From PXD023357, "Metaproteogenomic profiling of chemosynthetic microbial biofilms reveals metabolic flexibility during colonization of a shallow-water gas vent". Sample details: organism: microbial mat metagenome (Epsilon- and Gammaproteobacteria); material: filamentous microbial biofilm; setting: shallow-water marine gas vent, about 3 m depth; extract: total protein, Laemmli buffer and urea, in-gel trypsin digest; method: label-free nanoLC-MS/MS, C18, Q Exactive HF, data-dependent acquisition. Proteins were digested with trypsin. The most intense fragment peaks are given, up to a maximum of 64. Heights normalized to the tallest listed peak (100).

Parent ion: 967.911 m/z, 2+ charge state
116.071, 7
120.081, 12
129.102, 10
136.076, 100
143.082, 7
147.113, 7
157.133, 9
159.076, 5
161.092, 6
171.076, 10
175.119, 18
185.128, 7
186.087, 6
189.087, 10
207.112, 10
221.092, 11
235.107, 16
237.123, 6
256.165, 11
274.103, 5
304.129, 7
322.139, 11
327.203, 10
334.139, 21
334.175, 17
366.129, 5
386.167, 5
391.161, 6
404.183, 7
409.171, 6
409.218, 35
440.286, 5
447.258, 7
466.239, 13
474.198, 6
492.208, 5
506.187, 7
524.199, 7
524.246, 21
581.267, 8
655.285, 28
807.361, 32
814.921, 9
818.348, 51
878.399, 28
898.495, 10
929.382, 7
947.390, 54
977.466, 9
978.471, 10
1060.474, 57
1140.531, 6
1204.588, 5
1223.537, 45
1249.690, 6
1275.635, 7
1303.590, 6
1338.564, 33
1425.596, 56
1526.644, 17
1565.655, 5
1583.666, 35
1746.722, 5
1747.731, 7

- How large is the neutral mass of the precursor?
  It is 1933.807 Da, since (m/z − 1.00728) × 2 gives that value.

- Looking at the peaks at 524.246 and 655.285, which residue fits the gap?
  A gap of 131.039 fits methionine (M), residue mass 131.040.

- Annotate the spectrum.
  * 175.12 = y1
* 409.22 = y3
* 524.25 = y4
* 655.29 = y5
* 818.35 = y6
* 947.39 = y7
* 1060.47 = y8
* 1223.54 = y9
* 1338.56 = y10
* 1425.60 = y11
* 1526.64 = y12
* 1583.67 = y13
* 1746.72 = y14
* 189.09 = b2
* 409.17 = b4
* 929.38 = y7-H2O
* 1565.66 = y13-H2O
* 171.08 = b2-H2O
* 334.14 = b3-H2O
* 391.16 = b4-H2O
* 492.21 = b5-H2O
* 161.09 = a2
* 159.08 = internal-GT
* 207.11 = internal-SF-CO
* 221.09 = internal-YG
* 235.11 = internal-SF
* 304.13 = internal-TYG-H2O
* 322.14 = internal-TYG
* 366.13 = internal-SDY
* 120.08 = imm(F)
* 136.08 = imm(Y)
* 1747.73 = y14 M+1

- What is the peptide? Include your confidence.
  1. STYGTSDYLEYMDSFR [secure, 99%]